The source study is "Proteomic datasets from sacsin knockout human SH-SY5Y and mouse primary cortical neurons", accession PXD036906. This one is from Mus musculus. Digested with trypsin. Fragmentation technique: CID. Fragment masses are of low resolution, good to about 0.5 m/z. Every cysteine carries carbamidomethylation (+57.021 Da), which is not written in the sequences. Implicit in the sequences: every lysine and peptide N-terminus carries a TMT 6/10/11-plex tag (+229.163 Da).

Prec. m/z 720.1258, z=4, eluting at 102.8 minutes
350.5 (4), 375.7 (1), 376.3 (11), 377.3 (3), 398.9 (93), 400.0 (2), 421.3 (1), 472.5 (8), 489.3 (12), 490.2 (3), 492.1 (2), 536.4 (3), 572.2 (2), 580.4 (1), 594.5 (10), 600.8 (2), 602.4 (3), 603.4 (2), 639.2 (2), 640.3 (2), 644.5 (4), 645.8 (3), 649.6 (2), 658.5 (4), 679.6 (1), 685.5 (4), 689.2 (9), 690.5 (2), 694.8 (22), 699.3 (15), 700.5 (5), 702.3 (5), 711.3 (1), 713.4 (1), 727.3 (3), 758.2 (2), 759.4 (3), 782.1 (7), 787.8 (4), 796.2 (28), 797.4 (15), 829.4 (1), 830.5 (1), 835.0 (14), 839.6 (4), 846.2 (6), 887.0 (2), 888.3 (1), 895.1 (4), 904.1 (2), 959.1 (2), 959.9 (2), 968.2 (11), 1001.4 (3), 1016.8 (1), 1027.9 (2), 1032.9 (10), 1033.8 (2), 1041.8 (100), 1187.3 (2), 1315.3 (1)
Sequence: DQVGEENWQQFSEQFPPLLK
How sure: 0.99
Other candidates: none in contention
Modified residues: only the fixed ones
Theoretical neutral mass: 2876.4751 Da
Error: -0.3 ppm
Matched intensity: 70%
Backbone bonds with an ion: 12 of 19
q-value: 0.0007
Protein match: Transportin-2 (Tnpo2, Q99LG2)
Taxon: Mus musculus
Neutral mass: 2876.474 Da
Fragment assignments:
b15++ 1041.8
y5++ 398.9
b11++ or y5+ 796.2
y4+ 699.3
y2+ 489.3
b14++ 968.2
y1+ 376.3
b8++ 594.5
b15-H2O++ or b15-NH3++ 1032.9
y11++ 782.1
y12++ 846.2
y4+ M+1 700.5
y9++ 644.5
b12++ 839.6
y4++ 350.5
y7++ 536.4
y2+ M+1 490.2
b7+ 1001.4
y3+ 602.4
y1+ M+1 377.3
y8++ 600.8